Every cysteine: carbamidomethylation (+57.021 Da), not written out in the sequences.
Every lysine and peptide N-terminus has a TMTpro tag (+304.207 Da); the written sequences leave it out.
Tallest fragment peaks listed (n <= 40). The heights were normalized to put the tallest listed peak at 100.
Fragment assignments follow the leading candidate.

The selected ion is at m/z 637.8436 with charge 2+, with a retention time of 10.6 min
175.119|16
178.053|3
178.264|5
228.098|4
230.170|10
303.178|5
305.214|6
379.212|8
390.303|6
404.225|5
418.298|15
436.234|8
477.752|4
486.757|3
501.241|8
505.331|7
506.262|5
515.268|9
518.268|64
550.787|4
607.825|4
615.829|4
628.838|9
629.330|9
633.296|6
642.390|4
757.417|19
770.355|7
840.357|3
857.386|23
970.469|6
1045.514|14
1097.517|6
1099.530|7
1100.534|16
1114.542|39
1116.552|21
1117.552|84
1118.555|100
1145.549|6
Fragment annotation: y1 = 175.119; y3 = 303.178; y4 = 404.225; y5 = 518.268; y6 = 633.296; y7 = 770.355; y8 = 857.386; b1 = 418.298; b2 = 505.331; b3 = 642.390; b4 = 757.417; b4²⁺ = 379.212; b5²⁺ = 436.234; b6²⁺ = 486.757; b7²⁺ = 515.268; b8²⁺ = 550.787; y5-NH3 = 501.241; y8-NH3 = 840.357; b6-H2O²⁺ = 477.752; b7-H2O²⁺ = 506.262; a1 = 390.303; precursor-H2O²⁺ = 628.838; precursor-NH3²⁺ = 629.330; intact tag = 305.214
Proposed peptide: LSHDNTGAR (prob. 0.99)
Monoisotopic mass: 1273.6700 Da
Explained intensity: 44%
Cleavages seen: 8 of 8
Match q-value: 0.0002
Protein match: Presequence protease, mitochondrial (Pitrm1, Q8K411)
Organism: Mus musculus
Precursor neutral mass: 1273.673 Da
Order not shown by the fragments: none

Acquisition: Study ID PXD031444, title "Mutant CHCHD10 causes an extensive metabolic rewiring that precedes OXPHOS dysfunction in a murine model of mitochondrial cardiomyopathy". Sampled organism(s): Mus musculus. The enzyme used for digestion was trypsin. MS instrument: Orbitrap Fusion Lumos | fragmentation: HCD.